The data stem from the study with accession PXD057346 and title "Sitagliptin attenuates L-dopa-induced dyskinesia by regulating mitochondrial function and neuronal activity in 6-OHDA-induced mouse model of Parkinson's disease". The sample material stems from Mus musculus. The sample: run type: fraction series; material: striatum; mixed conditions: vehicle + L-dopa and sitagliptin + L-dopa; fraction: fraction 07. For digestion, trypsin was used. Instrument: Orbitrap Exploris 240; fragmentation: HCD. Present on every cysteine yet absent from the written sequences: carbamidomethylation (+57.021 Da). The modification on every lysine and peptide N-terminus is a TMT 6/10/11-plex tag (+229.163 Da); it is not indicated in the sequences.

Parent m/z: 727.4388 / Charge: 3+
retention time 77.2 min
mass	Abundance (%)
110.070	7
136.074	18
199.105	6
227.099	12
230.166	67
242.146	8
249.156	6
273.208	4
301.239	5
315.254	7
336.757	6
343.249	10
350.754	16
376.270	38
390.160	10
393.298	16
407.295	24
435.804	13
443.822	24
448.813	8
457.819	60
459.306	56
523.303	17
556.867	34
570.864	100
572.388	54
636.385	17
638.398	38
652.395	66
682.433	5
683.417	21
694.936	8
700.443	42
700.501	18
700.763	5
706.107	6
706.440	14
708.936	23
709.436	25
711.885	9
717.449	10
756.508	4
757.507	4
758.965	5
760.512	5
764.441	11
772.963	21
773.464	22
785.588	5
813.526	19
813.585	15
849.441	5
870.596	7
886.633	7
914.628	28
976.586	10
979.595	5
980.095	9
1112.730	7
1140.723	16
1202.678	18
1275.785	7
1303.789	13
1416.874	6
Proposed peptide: LKLTPEYLQLM[Oxidation]K
Chance of being right: 0.99
Mods: oxidation on M11
Elemental formula: C93[13C]12H177N18[15N]3O25S
Calculated mass: 2179.3259 Da
Precursor error: -14.3 ppm
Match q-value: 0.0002
Protein match: Erlin-2 (Erlin2, Q8BFZ9)
Position in protein: 274-285
Protein's organism: Mus musculus
Matched peaks: imm(Y) at 136.074, int(TP) at 199.105, int(PE) at 227.099, cleaved tag at 230.166, int(LQ) at 242.146, a1 at 315.254, b1 at 343.249, b2²⁺ at 350.754, y1 at 376.270, int(PEY) at 390.160, b3²⁺ at 407.295, b4-H2O²⁺ at 448.813, b4²⁺ at 457.819, y2-CH4SO at 459.306, y2 at 523.303, b6²⁺ at 570.864, y3-CH4SO at 572.388, y3 at 636.385, b7²⁺ at 652.395, y4-CH4SO at 700.443, b2 at 700.501, prec-CH4SO³⁺ at 706.107, prec-CH4SO³⁺ isotope at 706.440, b8²⁺ at 708.936, b8²⁺ isotope at 709.436, y4 at 764.441, b9²⁺ at 772.963, b9²⁺ isotope at 773.464, a3 at 785.588, y5-CH4SO at 813.526, b3 at 813.585, a4 at 886.633, b4 at 914.628, y6-CH4SO at 976.586, a6 at 1112.730, b6 at 1140.723, y8-CH4SO at 1202.678, a7 at 1275.785, b7 at 1303.789, b8 at 1416.874